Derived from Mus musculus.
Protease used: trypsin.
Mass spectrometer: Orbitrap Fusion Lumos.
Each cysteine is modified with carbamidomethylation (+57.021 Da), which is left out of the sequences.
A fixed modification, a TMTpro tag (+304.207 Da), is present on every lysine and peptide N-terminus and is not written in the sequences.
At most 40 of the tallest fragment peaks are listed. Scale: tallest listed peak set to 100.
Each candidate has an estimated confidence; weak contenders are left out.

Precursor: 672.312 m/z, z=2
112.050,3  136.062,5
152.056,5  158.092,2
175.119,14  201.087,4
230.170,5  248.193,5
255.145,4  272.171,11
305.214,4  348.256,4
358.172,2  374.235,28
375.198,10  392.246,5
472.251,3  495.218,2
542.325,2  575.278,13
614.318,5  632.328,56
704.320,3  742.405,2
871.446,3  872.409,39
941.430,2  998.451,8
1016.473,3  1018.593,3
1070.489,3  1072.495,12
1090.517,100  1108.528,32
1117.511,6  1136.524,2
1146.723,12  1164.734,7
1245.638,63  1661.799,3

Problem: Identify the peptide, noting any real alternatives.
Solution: S(ph)PAEAEAER (confident)

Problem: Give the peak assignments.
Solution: 158.092 y1-NH3, 175.119 y1, 305.214 tag ion, 358.172 y3-NH3, 375.198 y3, 542.325 b3-H3PO4, 575.278 y5, 704.320 y6, 742.405 b5-H3PO4, 871.446 b6-H3PO4, 872.409 y8

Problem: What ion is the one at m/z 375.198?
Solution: The ion at m/z 375.198 is y3, corresponding to the last 3 residues (AER), charge 1+.

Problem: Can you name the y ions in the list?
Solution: y1, y3, y5, y6 and y8.